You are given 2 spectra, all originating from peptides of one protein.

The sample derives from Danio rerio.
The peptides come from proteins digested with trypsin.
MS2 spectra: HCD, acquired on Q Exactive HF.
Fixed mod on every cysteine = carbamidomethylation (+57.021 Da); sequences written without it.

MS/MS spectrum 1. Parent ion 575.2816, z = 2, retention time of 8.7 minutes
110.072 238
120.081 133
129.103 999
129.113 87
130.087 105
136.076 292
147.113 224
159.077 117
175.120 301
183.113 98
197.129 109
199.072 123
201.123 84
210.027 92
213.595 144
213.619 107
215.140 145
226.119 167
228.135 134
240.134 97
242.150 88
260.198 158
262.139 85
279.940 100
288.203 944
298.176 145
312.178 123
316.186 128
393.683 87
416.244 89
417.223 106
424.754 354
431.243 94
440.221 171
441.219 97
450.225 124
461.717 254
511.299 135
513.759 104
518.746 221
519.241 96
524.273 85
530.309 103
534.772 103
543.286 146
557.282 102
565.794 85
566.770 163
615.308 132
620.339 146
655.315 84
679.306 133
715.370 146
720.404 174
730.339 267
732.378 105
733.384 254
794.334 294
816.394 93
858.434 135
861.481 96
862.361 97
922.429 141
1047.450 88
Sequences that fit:
1) LNKDM[+15.9949]EDLR 99%
Assignments: {"129.113": "imm R", "175.120": "y1", "228.135": "b2", "288.203": "y2", "461.717": "y7^2+", "518.746": "y8^2+", "543.286": "precursor-CH4SO^2+", "566.770": "precursor-NH3^2+", "615.308": "y5-CH4SO", "679.306": "y5", "730.339": "y6-CH4SO", "794.334": "y6", "858.434": "y7-CH4SO", "862.361": "b7", "922.429": "y7"}

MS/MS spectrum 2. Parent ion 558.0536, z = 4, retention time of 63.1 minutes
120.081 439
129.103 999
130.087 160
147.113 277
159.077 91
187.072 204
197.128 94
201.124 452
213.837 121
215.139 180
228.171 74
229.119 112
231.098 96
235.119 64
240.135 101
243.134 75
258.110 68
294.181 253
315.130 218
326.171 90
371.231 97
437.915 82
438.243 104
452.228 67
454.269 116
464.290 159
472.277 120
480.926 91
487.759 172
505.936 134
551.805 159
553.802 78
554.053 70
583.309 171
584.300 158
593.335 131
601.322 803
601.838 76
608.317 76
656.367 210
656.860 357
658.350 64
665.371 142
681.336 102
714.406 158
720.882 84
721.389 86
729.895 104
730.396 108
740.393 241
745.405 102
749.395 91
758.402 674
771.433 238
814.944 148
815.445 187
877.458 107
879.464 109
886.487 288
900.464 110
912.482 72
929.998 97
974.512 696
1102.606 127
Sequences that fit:
1) KELTELGEQVKPHFEGIFK 99%
Assignments: {"120.081": "imm F", "129.103": "y1-H2O", "130.087": "y1-NH3", "147.113": "y1", "159.077": "GE-CO internal", "187.072": "GE internal", "197.128": "LT-H2O internal", "215.139": "LT internal", "228.171": "VK internal", "231.098": "TE internal", "235.119": "PH internal", "240.135": "b2-H2O", "243.134": "EL internal", "258.110": "EQ internal", "294.181": "y2", "315.130": "GEQ internal", "371.231": "b3", "454.269": "b4-H2O", "464.290": "y4", "472.277": "b4", "487.759": "y8^2+", "505.936": "y13^3+", "551.805": "y9^2+", "553.802": "precursor-NH3^4+", "554.053": "precursor-NH3^4+ isotope", "583.309": "b5-H2O", "584.300": "b5-NH3", "593.335": "y5", "601.322": "b5", "608.317": "b16^3+", "656.367": "y11-H2O^2+", "656.860": "y11-NH3^2+", "665.371": "y11^2+", "681.336": "PHFEGI internal", "714.406": "b6", "720.882": "y12-H2O^2+", "721.389": "y12-H2O^2+ isotope", "729.895": "y12^2+", "730.396": "y12^2+ isotope", "740.393": "y6", "745.405": "b13^2+", "749.395": "y13-H2O^2+", "758.402": "y13^2+", "771.433": "b7", "814.944": "y14^2+", "815.445": "y14^2+ isotope", "877.458": "y7", "879.464": "y15^2+", "900.464": "b8", "929.998": "y16^2+", "974.512": "y8", "1102.606": "y9"}

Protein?
Apolipoprotein A-Ib (apoa1b, A0A0R4IKF0).

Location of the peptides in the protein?
LNKDMEDLR (102-110), KELTELGEQVKPHFEGIFK (230-248).

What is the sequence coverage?
Out of 257 residues, 28; that is 11%.